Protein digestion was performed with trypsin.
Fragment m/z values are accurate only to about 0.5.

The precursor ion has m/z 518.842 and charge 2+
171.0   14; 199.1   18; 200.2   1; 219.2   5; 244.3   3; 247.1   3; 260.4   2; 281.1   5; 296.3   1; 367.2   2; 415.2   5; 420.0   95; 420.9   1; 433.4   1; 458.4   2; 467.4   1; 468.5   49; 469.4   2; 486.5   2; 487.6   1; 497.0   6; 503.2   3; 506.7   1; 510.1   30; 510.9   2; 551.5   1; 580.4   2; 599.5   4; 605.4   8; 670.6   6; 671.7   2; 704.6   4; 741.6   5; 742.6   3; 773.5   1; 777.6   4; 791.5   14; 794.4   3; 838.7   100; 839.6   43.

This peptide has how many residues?
Residue count: 10.

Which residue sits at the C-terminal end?
K (lysine).

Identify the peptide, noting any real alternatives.
TPPAALLILK, near certain, 99%

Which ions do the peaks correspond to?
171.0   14 [a2+]; 199.1   18 [b2+]; 200.2   1 [unknown]; 219.2   5 [unknown]; 244.3   3 [unknown]; 247.1   3 [unknown]; 260.4   2 [unknown]; 281.1   5 [unknown]; 296.3   1 [unknown]; 367.2   2 [unknown]; 415.2   5 [unknown]; 420.0   95 [y8++]; 420.9   1 [unknown]; 433.4   1 [unknown]; 458.4   2 [unknown]; 467.4   1 [unknown]; 468.5   49 [y9++]; 469.4   2 [unknown]; 486.5   2 [y4+]; 487.6   1 [unknown]; 497.0   6 [unknown]; 503.2   3 [unknown]; 506.7   1 [unknown]; 510.1   30 [p-H2O++]; 510.9   2 [unknown]; 551.5   1 [unknown]; 580.4   2 [unknown]; 599.5   4 [y5+]; 605.4   8 [unknown]; 670.6   6 [y6+]; 671.7   2 [y6+ iso1]; 704.6   4 [unknown]; 741.6   5 [y7+]; 742.6   3 [y7+ iso1]; 773.5   1 [unknown]; 777.6   4 [b8+]; 791.5   14 [unknown]; 794.4   3 [unknown]; 838.7   100 [y8+]; 839.6   43 [y8+ iso1].

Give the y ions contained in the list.
y4, y5, y6, y7, y8 and y9.

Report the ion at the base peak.
m/z 838.7: y8+, the last 8 residues (PAALLILK), charge 1+.